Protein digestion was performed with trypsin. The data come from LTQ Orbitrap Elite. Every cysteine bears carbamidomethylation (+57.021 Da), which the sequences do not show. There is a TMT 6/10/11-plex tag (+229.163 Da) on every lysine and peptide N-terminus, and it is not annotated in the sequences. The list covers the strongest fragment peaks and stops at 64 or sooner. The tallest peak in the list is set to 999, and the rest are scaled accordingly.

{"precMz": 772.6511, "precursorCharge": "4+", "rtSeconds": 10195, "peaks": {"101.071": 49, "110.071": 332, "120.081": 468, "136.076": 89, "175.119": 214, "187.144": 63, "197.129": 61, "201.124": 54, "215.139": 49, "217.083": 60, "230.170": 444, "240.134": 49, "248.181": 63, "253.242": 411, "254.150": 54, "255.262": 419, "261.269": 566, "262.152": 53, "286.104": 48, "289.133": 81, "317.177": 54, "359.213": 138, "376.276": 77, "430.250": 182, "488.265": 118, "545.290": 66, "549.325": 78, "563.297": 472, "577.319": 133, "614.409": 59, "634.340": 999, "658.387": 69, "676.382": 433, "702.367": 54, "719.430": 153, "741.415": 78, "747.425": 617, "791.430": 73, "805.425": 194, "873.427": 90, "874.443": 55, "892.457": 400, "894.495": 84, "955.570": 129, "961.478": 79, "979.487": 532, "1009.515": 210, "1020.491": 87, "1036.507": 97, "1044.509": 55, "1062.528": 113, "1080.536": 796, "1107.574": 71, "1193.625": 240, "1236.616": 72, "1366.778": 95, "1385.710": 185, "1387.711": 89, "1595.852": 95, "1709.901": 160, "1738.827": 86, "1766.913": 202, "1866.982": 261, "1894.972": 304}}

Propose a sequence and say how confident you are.
EAFGLFDKDNNGQITSSELGTVMR
ID confidence: 99%

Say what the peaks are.
y_1+: 175.119
y_5+: 563.297
y_6+: 676.382
y_7+: 805.425
y_8+: 892.457
y_9+: 979.487
y_10+: 1080.536
y_11+: 1193.625
b_1+: 359.213
b_2+: 430.250
b_3+: 577.319
b_4+: 634.340
b_5+: 747.425
b_6+: 894.495
b_7+: 1009.515
b_8+: 1366.778
b_10+: 1595.852
b_11+: 1709.901
b_12+: 1766.913
b_13+: 1894.972
y_2-NH3+: 289.133
y_4-H2O+: 488.265
y_5-H2O+: 545.290
y_8-H2O+: 874.443
y_9-H2O+: 961.478
y_10-H2O+: 1062.528
a_3+: 549.325
a_5+: 719.430
a_13+: 1866.982
int. IT-CO: 187.144
int. IT-H2O: 197.129
int. TV: 201.124
int. IT: 215.139
int. SE: 217.083
int. DKDN: 702.367
Imm-Q: 101.071
Imm-F: 120.081
tag ion: 230.170

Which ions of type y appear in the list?
y1, y5, y6, y7, y8, y9, y10 and y11.